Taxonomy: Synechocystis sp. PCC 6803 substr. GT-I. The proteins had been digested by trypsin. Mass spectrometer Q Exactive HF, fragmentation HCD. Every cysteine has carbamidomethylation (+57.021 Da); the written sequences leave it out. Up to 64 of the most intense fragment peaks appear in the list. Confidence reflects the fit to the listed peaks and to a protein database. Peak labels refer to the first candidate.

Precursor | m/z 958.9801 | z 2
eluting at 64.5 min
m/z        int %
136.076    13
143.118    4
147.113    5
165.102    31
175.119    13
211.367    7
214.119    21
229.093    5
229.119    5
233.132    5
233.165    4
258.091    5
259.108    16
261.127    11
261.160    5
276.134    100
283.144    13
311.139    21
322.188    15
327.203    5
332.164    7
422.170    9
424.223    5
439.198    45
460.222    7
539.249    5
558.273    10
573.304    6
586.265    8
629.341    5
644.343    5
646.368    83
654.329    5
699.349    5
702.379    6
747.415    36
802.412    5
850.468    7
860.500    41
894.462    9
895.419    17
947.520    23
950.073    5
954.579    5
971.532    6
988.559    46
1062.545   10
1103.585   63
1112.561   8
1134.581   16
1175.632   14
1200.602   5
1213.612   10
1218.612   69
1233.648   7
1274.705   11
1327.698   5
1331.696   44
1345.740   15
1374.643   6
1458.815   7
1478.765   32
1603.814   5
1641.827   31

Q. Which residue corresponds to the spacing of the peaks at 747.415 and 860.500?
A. A difference of 113.085 is observed; it matches leucine or isoleucine (L/I), residue mass 113.084.

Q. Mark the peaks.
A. Y immonium = 136.076 | y1 = 175.119 | int LD = 229.119 | int FL-CO = 233.165 | b2-NH3 = 259.108 | int FL = 261.160 | b2 = 276.134 | int YF-CO = 283.144 | int YF = 311.139 | y2 = 322.188 | b3-NH3 = 422.170 | int YFL = 424.223 | b3 = 439.198 | int YFLD = 539.249 | a4 = 558.273 | b4 = 586.265 | y5-NH3 = 629.341 | y5 = 646.368 | b5 = 699.349 | y6 = 747.415 | y7 = 860.500 | y8-NH3 = 971.532 | y8 = 988.559 | y9 = 1103.585 | y10-H2O = 1200.602 | y10 = 1218.612 | y11 = 1331.696 | y12 = 1478.765 | y13 = 1641.827

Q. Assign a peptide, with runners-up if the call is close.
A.
- FQYFLDN(+0.98)QLTPNIFR (prob. 99%)

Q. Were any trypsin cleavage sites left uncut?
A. The peptide contains none.